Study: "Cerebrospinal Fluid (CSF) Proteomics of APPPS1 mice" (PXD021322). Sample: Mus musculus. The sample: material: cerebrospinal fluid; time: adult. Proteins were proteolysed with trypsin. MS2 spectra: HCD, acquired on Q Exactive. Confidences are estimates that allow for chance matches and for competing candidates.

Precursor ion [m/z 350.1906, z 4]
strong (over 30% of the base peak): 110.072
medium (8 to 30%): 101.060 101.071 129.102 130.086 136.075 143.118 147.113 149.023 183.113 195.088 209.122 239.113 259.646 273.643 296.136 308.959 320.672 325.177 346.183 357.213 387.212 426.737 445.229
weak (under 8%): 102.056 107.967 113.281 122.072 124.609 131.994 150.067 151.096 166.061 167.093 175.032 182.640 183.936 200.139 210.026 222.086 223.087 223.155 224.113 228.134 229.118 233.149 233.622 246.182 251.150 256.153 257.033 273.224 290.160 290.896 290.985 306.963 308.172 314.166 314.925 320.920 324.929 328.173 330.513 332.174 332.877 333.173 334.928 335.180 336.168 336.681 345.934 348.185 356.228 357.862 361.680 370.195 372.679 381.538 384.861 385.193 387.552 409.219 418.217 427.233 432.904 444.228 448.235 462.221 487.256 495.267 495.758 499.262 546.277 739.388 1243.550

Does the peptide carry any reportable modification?
No, none to report.

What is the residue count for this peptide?
12 residues long.

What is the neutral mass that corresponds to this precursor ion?
1396.733 Da = 4 × (m/z − 1.00728).

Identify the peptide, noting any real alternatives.
THGLHLNNHQVK
Estimated probability: 99%

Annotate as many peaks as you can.
y1 (147.11), y2 (246.18), y4++ (256.15), y5+++ (209.12), y6 (739.39), y6++ (370.20), y7++ (426.74), y8++ (495.27), y8+++ (330.51), y11+++ (432.90), y11++++ (324.93), b2 (239.11), b3 (296.14), b4 (409.22), b5 (546.28), b5++ (273.64), b7++ (387.21), b8++ (444.23), b10+++ (384.86), y1-H2O (129.10), y1-NH3 (130.09), y3-H2O (356.23), y3-NH3 (357.21), y6-NH3++ (361.68), p-NH3++++ (345.93), HG-CO internal (167.09), HG internal (195.09), LN-CO internal (200.14), LH-CO internal (223.16), LN internal (228.13), LH internal (251.15), HGL internal (308.17), HGLH internal (445.23), imm Q (101.07), imm H (110.07), p-NH3++++ isotope (346.18), b10+++ isotope (385.19)